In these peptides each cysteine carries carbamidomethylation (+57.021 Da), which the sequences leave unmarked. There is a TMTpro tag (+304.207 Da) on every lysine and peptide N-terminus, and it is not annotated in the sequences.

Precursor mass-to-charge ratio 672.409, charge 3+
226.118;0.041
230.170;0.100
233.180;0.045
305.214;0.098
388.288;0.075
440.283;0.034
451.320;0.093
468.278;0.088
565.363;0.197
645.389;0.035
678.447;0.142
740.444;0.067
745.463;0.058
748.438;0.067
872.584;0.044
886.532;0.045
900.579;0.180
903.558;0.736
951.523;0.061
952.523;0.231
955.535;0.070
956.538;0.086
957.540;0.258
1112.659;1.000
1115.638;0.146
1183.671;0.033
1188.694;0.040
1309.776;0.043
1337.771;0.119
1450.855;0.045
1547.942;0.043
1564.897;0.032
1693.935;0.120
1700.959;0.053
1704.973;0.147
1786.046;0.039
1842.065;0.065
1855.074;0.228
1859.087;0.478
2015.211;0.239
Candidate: YKPDPQINK
Confidence: almost certain, 99%
Modifications: only the fixed ones | Chemical formula: C74[13C]21H154N16[15N]6O24 | Cleavages seen: 6 of 8
Matched peaks: 226.118 internal PQ, 305.214 tag ion, 440.283 a1, 451.320 y1, 468.278 b1, 565.363 y2, 645.389 internal KPD, 678.447 y3, 872.584 a2, 886.532 y5-17, 900.579 b2, 903.558 y5, 1112.659 b4, 1115.638 y7, 1309.776 a6, 1337.771 b6, 1450.855 b7, 1547.942 y8, 1564.897 b8, 2015.211 p

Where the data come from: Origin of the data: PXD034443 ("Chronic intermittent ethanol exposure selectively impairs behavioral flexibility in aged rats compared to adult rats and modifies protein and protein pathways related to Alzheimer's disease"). The sample was obtained from Rattus norvegicus. Sample conditions: material: hippocampus; time: young adult (8 weeks old at start); tmt mix: ethanol gavage and water gavage rats; fraction: 13. Digested with trypsin. Measurements were performed with Q Exactive HF as the instrument.